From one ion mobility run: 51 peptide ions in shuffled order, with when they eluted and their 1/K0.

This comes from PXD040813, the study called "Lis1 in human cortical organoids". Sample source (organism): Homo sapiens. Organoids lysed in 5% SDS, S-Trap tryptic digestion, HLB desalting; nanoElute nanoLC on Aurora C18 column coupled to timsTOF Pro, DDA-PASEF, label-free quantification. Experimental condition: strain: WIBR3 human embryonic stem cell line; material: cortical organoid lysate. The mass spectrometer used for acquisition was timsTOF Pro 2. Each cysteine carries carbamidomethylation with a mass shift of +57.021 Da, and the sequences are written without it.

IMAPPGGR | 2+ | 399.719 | 13.7 min | 0.717
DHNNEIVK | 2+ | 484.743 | 4.0 min | 0.813
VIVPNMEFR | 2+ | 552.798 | 50.4 min | 0.862
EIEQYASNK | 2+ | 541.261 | 11.1 min | 0.837
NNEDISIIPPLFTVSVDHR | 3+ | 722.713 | 78.7 min | 0.942
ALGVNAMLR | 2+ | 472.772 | 39.9 min | 0.800
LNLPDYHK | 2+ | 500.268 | 25.2 min | 0.803
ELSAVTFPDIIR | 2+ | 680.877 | 68.1 min | 0.924
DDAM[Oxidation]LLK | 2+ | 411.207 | 19.9 min | 0.735
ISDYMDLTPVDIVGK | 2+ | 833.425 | 69.6 min | 1.021
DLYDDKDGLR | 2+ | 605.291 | 25.7 min | 0.888
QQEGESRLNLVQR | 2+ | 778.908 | 20.7 min | 1.007
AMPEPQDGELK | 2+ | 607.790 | 26.1 min | 0.886
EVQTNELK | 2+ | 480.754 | 9.9 min | 0.791
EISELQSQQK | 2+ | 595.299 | 13.9 min | 0.862
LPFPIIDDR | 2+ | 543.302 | 60.7 min | 0.841
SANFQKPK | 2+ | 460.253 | 4.0 min | 0.795
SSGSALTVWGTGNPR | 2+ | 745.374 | 40.9 min | 0.942
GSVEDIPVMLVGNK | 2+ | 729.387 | 61.4 min | 0.961
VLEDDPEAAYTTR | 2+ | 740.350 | 34.6 min | 0.975
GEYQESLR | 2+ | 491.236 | 12.9 min | 0.808
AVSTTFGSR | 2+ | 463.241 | 13.8 min | 0.769
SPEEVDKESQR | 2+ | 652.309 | 4.1 min | 0.899
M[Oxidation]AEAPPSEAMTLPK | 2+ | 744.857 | 38.0 min | 0.976
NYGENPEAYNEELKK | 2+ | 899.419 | 25.9 min | 1.038
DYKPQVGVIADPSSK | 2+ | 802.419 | 36.0 min | 0.983
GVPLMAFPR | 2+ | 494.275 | 53.9 min | 0.804
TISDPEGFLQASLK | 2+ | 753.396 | 62.7 min | 0.978
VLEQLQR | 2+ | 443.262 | 20.4 min | 0.757
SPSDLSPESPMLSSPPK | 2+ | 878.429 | 45.9 min | 1.028
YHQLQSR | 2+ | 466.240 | 2.6 min | 0.770
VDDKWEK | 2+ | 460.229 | 7.1 min | 0.790
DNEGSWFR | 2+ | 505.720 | 36.2 min | 0.782
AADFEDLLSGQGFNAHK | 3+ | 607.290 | 59.9 min | 0.849
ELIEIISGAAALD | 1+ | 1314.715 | 82.8 min | 1.539
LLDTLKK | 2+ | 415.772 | 14.8 min | 0.752
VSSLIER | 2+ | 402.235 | 16.9 min | 0.728
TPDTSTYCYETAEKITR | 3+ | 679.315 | 34.6 min | 0.890
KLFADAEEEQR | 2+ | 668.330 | 18.3 min | 0.924
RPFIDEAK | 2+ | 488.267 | 13.3 min | 0.806
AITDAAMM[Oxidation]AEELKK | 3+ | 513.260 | 35.1 min | 0.770
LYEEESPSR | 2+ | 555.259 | 12.8 min | 0.837
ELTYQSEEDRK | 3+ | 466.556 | 10.6 min | 0.738
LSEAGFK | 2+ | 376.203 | 14.4 min | 0.691
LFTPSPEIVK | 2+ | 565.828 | 47.4 min | 0.865
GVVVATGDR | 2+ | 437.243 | 11.3 min | 0.774
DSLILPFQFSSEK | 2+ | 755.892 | 74.6 min | 0.968
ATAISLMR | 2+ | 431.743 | 31.1 min | 0.764
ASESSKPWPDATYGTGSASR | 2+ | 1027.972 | 28.0 min | 1.085
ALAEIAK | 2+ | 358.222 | 14.8 min | 0.728
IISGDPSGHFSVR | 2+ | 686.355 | 31.1 min | 0.932